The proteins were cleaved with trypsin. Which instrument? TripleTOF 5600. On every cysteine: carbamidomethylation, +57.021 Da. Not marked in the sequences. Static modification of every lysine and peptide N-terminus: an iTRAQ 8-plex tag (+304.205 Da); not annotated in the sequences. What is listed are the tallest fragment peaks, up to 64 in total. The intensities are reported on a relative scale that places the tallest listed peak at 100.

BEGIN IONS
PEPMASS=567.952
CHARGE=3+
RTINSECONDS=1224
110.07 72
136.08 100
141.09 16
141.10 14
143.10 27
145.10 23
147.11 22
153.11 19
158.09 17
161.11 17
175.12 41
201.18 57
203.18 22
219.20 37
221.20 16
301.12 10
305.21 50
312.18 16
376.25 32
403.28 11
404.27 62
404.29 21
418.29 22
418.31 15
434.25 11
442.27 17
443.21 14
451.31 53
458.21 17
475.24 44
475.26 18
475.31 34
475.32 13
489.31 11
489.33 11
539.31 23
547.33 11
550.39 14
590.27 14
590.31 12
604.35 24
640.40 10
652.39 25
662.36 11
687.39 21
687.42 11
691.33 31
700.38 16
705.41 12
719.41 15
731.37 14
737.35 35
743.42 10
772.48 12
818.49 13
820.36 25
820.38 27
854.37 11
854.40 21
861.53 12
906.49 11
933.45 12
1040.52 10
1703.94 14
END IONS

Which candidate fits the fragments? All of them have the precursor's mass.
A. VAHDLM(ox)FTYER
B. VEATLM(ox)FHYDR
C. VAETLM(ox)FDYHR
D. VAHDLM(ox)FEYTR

C

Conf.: firm, 99%
Interpreted peaks:
y1: 175.12
y2: 312.18
y3: 475.24
y4: 590.27
y5: 737.35
b1: 404.27
b2: 475.32
b4: 705.41
b5: 818.49
y1-NH3: 158.09
y3-NH3: 458.21
b4-H2O: 687.39
immonium H: 110.07
immonium Y: 136.08
intact tag: 305.21